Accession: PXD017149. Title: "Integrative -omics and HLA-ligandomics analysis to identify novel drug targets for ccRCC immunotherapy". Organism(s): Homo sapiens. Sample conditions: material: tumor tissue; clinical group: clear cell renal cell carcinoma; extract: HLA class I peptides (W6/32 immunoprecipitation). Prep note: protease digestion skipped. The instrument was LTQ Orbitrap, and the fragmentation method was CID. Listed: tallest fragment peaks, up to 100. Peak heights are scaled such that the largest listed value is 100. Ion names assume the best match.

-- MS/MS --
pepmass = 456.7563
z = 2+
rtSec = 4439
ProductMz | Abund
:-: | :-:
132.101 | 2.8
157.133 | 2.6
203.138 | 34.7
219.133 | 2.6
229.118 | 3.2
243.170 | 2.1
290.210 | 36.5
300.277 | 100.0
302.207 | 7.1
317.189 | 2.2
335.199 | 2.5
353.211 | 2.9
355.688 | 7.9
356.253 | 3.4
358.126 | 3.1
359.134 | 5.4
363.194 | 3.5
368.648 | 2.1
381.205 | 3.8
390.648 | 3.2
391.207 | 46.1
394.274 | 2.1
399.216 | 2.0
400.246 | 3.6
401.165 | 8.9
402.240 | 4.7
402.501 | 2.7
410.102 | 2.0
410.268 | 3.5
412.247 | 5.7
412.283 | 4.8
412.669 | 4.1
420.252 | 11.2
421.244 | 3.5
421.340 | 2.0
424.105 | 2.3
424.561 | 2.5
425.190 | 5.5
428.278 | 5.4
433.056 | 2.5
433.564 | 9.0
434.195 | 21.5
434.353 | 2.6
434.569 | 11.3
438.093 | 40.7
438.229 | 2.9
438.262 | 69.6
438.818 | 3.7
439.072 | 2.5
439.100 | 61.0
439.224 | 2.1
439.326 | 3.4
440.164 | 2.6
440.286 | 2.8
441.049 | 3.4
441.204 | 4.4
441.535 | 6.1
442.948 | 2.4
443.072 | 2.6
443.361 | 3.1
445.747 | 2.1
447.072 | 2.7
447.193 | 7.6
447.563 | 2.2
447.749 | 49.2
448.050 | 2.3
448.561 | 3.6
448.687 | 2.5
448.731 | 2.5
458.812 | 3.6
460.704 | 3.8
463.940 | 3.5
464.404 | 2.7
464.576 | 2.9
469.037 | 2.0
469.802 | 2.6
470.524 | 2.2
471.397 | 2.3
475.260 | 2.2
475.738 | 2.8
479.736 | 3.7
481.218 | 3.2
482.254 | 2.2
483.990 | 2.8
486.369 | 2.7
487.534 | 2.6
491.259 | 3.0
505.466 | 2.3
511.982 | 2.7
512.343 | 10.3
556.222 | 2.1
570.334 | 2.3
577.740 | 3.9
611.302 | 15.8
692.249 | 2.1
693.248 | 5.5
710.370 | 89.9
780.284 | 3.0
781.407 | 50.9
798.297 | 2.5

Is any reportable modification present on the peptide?
No modifications to list.

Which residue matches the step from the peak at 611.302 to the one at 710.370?
The interval measures 99.068 and matches valine (V), residue mass 99.068.

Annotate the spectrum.
132.101 -> y1, 203.138 -> y2, 229.118 -> b2, 302.207 -> y3, 401.165 -> b4, 447.749 -> prec-H2O(2+), 512.343 -> y5, 611.302 -> b6, 710.370 -> b7, 781.407 -> b8

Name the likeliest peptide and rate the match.
VEGDPIVAL (confidence 99%)

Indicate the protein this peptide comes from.
Mediator of RNA polymerase II transcription subunit 16 (MED16, Q9Y2X0), residues 126 to 134.